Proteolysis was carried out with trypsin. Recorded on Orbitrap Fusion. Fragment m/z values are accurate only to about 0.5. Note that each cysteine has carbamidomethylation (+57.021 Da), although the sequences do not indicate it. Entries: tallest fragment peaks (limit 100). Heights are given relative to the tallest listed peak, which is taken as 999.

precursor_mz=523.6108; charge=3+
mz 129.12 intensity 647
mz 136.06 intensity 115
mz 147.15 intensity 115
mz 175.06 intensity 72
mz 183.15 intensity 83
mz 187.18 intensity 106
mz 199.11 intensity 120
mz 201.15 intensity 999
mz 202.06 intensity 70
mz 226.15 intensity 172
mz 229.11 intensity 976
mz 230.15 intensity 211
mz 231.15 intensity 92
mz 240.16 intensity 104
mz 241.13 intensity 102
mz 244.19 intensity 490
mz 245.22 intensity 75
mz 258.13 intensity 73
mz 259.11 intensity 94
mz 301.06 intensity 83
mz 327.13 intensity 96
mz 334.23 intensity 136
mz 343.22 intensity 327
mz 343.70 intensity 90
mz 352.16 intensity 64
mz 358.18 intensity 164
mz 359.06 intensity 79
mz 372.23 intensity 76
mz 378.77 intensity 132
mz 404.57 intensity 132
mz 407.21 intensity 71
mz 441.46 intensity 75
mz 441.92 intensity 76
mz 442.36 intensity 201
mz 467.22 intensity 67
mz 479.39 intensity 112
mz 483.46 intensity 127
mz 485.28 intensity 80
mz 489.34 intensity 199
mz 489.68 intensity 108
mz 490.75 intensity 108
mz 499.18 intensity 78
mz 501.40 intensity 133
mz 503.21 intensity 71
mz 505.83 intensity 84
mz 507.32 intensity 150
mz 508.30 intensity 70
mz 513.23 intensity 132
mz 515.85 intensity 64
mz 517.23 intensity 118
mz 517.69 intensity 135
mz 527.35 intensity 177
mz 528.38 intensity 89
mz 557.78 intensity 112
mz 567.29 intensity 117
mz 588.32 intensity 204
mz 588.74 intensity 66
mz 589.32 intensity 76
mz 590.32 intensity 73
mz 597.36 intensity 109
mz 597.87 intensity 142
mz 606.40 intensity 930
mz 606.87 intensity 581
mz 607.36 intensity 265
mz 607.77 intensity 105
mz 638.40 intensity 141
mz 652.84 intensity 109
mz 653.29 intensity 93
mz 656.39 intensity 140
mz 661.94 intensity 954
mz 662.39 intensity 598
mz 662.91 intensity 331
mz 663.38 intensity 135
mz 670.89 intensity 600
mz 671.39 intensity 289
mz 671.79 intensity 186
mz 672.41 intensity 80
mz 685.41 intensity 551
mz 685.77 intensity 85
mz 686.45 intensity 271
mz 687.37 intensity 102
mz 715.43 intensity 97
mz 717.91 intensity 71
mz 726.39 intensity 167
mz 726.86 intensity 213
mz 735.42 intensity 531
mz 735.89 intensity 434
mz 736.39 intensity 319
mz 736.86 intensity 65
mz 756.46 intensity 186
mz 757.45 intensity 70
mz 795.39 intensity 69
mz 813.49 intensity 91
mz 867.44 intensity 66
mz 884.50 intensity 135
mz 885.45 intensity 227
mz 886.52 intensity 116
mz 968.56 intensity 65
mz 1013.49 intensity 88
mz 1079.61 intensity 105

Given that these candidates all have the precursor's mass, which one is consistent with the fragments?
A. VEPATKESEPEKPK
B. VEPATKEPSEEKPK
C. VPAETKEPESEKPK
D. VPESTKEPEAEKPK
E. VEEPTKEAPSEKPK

Choice E, VEEPTKEAPSEKPK.

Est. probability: 0.99
Fragment ions:
y(1)-H2O: 129.12
y(1): 147.15
a(2): 201.15
y(2)-H2O: 226.15
b(2): 229.11
y(2): 244.19
b(3): 358.18
y(3): 372.23
y(7)++: 378.77
b(7)++: 407.21
y(4): 501.40
y(9)++: 507.32
precursor-H2O+++: 517.69
y(10)++: 557.78
y(5): 588.32
y(11)++: 606.40
a(6): 656.39
y(12)++: 670.89
y(6): 685.41
y(13)++: 735.42
y(7): 756.46
y(7) 13C: 757.45
b(7)-H2O: 795.39
b(7): 813.49
b(8): 884.50
y(8): 885.45
y(8) 13C: 886.52
y(9): 1013.49